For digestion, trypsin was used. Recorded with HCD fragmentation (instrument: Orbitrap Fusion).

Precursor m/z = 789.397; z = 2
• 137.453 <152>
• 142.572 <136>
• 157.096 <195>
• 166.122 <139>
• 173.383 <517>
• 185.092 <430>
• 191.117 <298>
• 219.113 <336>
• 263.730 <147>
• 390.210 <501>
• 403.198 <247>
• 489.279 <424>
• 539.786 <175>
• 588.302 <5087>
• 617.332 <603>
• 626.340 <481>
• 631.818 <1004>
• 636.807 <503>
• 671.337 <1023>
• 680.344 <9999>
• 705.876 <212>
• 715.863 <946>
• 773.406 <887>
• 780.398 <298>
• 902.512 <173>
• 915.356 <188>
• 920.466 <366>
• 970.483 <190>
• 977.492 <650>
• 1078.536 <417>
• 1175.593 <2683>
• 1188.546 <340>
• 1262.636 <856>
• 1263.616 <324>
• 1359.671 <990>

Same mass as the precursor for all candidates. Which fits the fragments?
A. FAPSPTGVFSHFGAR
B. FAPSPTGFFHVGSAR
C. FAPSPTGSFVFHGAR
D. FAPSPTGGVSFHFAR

Answer: B
The b and y ion matches total 13 for A, 16 for B, 13 for C and 13 for D.

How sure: high, 99%
Identified fragments: 157.096 VG internal; 185.092 PS internal; 191.117 a2; 219.113 b2; 390.210 y4; 403.198 b4; 489.279 y5; 588.302 y11²⁺; 626.340 y6; 631.818 y12²⁺; 671.337 y13-H2O²⁺; 680.344 y13²⁺; 715.863 y14²⁺; 773.406 y7; 780.398 precursor-H2O²⁺; 920.466 y8; 977.492 y9; 1078.536 y10; 1175.593 y11; 1262.636 y12; 1359.671 y13